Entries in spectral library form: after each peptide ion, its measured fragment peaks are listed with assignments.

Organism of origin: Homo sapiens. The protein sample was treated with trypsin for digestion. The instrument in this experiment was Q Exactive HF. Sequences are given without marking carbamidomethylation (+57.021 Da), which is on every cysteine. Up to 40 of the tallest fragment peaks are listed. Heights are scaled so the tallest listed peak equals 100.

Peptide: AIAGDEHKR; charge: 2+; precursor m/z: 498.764
103.070 1
110.072 4 imm. H
112.087 1 imm. R-NH3
129.102 5
133.586 1
134.619 1
134.629 1
156.132 1
157.134 100 a2
175.119 16 y1
185.128 34 b2
208.646 2
228.859 1
244.093 2 internal AGD
256.162 1
276.155 1 y4-H2O++
285.163 2 y4++
298.094 2
303.213 6 y2
342.673 2 y5++
371.186 17 y6++
397.700 2 y7-H2O++
406.704 34 y7++
440.273 11 y3
463.244 7 y8++
482.198 2
510.195 3
511.464 1
569.316 20 y4
638.285 6
643.899 1
684.337 3 y5
700.337 1
741.229 2
741.364 27 y6
752.361 1
794.385 2 y7-H2O
795.369 7 y7-NH3
812.401 87 y7
Certainty: very strong